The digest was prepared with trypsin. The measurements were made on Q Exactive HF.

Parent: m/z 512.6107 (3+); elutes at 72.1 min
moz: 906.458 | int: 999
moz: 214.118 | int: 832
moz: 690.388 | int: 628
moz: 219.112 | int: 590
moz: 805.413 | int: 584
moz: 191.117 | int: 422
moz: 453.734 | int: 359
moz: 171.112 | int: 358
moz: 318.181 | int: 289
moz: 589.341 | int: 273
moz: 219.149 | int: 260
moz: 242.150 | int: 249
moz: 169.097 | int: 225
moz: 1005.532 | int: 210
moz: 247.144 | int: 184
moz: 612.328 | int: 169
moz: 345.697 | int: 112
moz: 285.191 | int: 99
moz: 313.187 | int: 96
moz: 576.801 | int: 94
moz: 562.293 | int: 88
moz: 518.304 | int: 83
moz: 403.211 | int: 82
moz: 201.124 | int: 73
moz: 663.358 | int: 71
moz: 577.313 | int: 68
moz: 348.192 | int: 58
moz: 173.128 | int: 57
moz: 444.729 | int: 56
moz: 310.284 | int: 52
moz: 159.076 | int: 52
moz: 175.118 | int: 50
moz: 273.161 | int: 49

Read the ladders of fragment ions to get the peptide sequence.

Precursor (3+) at m/z 512.6107: neutral mass 1534.810 Da.

y series, read from the C-terminus, beginning at water plus a proton (19.018):
y? 518.304: +499.286 = an open gap
y? 589.341: +71.037 = A
y? 690.388: +101.047 = T
y? 805.413: +115.025 = maybe D
y? 906.458: +101.045 = T
y? 1005.532: +99.074 = V
Remainder from the last y ion to MH+: 530.29 = an open gap

The b ladder begins at 1.007 (a proton) and is read from the N-terminus:
b? 214.118: +213.111 = a gap (could be G + R, or N + V, in either order)
b? 313.187: +99.069 = V

Given the precursor mass, the b ion at 313.187 and the y ion at 1005.532 break bonds that are 218.11 apart: a gap (could be A + F, in either order)

So far the sequence reads [213.111]V[218.11]VT[115.025]TA[499.286], with masses in place of the unread parts.

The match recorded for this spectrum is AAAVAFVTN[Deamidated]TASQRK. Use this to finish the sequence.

AAA weighs 213.111, for the gap of 213.111.
AF weighs 218.106, for the gap of 218.11.
N[Deamidated] weighs 115.027, for the gap of 115.025.
SQRK weighs 499.287, for the gap of 499.286.
Calculated mass 1534.810 Da; observed 1534.810 Da.

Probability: 0.99
Fragment ions:
159.076	int(AS)
171.112	int(AV)
173.128	int(VT-CO)
191.117	int(AF-CO)
201.124	int(VT)
214.118	b3
219.112	int(AF)
219.149	int(FV-CO)
242.150	int(AAV)
247.144	int(FV)
285.191	a4
313.187	b4
318.181	int(VAF)
345.697	y6++
348.192	int(FVT)
403.211	y7++
444.729	y8-H2O++
453.734	y8++
518.304	y4
576.801	y10++
589.341	y5
690.388	y6
805.413	y7
906.458	y8
1005.532	y9